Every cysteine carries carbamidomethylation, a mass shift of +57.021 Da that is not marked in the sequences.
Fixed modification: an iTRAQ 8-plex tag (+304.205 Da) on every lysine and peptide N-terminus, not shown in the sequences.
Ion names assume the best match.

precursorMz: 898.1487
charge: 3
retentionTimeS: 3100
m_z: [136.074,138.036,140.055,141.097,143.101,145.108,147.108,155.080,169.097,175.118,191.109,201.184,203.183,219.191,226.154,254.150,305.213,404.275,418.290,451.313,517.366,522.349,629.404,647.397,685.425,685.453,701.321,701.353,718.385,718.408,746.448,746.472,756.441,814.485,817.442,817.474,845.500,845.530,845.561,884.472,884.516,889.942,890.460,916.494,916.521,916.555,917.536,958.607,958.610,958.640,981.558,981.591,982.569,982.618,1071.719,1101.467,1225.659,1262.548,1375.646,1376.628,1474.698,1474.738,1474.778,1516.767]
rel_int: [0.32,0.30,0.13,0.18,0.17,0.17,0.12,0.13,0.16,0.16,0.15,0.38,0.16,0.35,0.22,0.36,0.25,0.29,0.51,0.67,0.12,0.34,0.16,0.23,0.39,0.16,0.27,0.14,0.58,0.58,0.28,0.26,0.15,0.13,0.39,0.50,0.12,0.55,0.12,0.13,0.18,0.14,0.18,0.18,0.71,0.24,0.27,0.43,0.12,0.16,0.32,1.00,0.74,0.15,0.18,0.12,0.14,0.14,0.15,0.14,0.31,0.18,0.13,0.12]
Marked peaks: 451.313 = y1 +K, 522.349 = y2 +A, 685.425 = y3 +Y, 756.441 = y4 +A, 884.516 = y5 +Q, 418.290 = b1 +L, 647.397 = b4 +GAT, 746.472 = b5 +V, 845.530 = b6 +V, 958.610 = b7 +L, 1071.719 = b8 +I, 629.404 = b4-H2O, 136.074 = Y immonium
Best match: LGATVVLIGDSYDEAQAYAK
Estimated probability: 99%
Molecular formula: C107[13C]14H194N28[15N]2O38
Calculated monoisotopic mass: 2691.4581 Da
Precursor error: -12.5 ppm
Matched intensity: 24%
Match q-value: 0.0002
Precursor neutral mass: 2691.424 Da

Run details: Sample from Arachis hypogaea. Proteomic identification and quantitation of peanut shells under different treatment conditions. Samples were iTRAQ-labelled, pooled into two multiplexed sets, and each set was separated into high-pH reversed-phase fractions analysed by LC-MS/MS. Digestion enzyme: trypsin. Note that the instrument was TripleTOF 5600.